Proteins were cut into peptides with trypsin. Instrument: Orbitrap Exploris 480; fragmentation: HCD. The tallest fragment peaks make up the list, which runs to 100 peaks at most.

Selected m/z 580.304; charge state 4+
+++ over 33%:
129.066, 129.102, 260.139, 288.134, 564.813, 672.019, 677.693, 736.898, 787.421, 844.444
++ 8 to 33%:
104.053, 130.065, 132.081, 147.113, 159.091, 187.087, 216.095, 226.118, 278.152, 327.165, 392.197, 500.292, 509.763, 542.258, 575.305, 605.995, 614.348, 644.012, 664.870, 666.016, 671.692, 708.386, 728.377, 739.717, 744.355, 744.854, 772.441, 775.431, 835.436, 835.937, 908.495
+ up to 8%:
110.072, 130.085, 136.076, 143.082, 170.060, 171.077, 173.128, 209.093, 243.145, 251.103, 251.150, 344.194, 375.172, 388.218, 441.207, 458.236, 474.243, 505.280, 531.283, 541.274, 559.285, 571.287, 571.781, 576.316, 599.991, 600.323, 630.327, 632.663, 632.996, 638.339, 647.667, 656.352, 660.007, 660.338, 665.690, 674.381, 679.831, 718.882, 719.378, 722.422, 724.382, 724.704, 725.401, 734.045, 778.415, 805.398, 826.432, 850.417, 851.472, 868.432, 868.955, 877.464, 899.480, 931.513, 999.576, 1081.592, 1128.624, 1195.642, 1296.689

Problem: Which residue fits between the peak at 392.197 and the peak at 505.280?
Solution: The interval measures 113.083 and matches leucine or isoleucine (L/I), residue mass 113.084.

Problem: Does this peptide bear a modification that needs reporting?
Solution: No reportable modification.

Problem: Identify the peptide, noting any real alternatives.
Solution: TWTNKNTGSTVEARPVALNMK
Match confidence: confident
Alternatives: none

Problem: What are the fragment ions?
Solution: 104.053 [Imm-M], 129.102 [y1-H2O], 130.085 [y1-NH3], 147.113 [y1], 159.091 [Imm-W], 243.145 [NK internal], 260.139 [a2], 278.152 [y2], 288.134 [b2], 344.194 [TNK internal], 375.172 [y3-NH3], 392.197 [y3], 458.236 [TNKN internal], 500.292 [y9 2+], 505.280 [y4], 559.285 [y5-NH3], 564.813 [y10 2+], 576.316 [y5], 605.995 [y17 3+], 614.348 [y11 2+], 644.012 [y18 3+], 656.352 [y12-NH3 2+], 664.870 [y12 2+], 677.693 [y19 3+], 708.386 [y13 2+], 724.704 [b20 3+], 736.898 [y14 2+], 739.717 [y20 3+], 772.441 [y7], 778.415 [y15-H2O 2+], 787.421 [y15 2+], 835.436 [y16-H2O 2+], 835.937 [y16-NH3 2+], 844.444 [y16 2+], 899.480 [y17-H2O 2+], 908.495 [y17 2+], 999.576 [y9], 1128.624 [y10]

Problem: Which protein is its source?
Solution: Redoxin domain protein (Amuc_0378, B2UNA5), residues 22 to 42.

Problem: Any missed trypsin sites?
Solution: Number missed: 1, directly after K5.

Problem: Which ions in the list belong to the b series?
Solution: b2 and b20.

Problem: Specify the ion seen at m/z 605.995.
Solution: The peak at m/z 605.995 belongs to y17 3+, i.e. the last 17 residues (KNTGSTVEARPVALNMK), charge 3+.